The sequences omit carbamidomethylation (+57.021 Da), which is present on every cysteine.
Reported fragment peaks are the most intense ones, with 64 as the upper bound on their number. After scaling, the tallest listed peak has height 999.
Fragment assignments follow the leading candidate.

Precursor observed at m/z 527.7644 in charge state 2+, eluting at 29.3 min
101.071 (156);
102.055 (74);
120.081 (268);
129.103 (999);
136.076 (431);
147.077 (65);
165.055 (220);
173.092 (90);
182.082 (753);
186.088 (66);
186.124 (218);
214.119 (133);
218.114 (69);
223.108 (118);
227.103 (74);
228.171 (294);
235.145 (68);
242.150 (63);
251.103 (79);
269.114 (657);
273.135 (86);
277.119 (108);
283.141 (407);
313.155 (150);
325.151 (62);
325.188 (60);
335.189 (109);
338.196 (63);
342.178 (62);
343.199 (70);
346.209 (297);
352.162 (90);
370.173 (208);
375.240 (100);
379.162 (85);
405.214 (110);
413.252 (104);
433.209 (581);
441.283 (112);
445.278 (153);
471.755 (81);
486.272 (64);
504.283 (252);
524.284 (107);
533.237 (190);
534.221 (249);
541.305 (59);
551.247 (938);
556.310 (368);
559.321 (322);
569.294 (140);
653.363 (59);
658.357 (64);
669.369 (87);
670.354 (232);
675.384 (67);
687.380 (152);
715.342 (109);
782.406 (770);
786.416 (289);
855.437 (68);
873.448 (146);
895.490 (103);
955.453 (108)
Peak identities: imm(Q) (101.071), imm(E) (102.055), imm(F) (120.081), imm(Y) (136.076), y1 (182.082), b2 (228.171), y2-H2O (251.103), y2 (269.114), internal PGQ (283.141), internal PGQS (370.173), b3 (375.240), y3-H2O (379.162), internal KFE (405.214), b4-H2O (486.272), b4 (504.283), y5-H2O (533.237), y5-NH3 (534.221), y5 (551.247), b6 (658.357), b7 (786.416), b8-H2O (855.437), b8 (873.448), y8 (955.453)
Suggested sequence: VKFEPGQSY
Match confidence: 0.99
PTMs: none
Calculated monoisotopic mass: 1053.5131 Da
Share of listed intensity explained: 46%
Cleavages seen: 7 of 8
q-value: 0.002
Neutral mass: 1053.514 Da

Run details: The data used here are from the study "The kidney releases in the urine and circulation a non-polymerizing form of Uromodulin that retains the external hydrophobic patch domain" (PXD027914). Sample: Homo sapiens. Experimental condition: method: Orbitrap Fusion Lumos, chymotrypsin digest, EThcD. Peptides were generated by digestion with chymotrypsin. Acquired with HCD fragmentation.